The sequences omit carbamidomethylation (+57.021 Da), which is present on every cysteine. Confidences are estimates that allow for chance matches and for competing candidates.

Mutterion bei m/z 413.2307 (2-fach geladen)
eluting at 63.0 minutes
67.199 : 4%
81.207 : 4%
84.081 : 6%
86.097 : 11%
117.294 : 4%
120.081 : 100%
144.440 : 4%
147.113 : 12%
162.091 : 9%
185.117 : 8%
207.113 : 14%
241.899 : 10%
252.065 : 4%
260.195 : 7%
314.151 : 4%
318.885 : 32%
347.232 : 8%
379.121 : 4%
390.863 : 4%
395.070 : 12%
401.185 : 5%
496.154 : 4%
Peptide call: FSMLSIK
Probability: 75%
Other candidates: something else, 25%
Measured neutral mass: 824.447 Da
Explained peaks:
imm. K-NH3	84.081
imm. L/I	86.097
imm. F	120.081
y1	147.113
a2	207.113
y2	260.195
y3	347.232

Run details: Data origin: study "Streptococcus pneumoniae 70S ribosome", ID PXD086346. The material is from Streptococcus pneumoniae TIGR4. Recorded for this sample: strain: TIGR4; material: purified 70S ribosome; genotype: wild type; extract: in-gel trypsin digest, three gel slices. Protein cleavage by trypsin. Measurements were performed with Q Exactive HF as the instrument.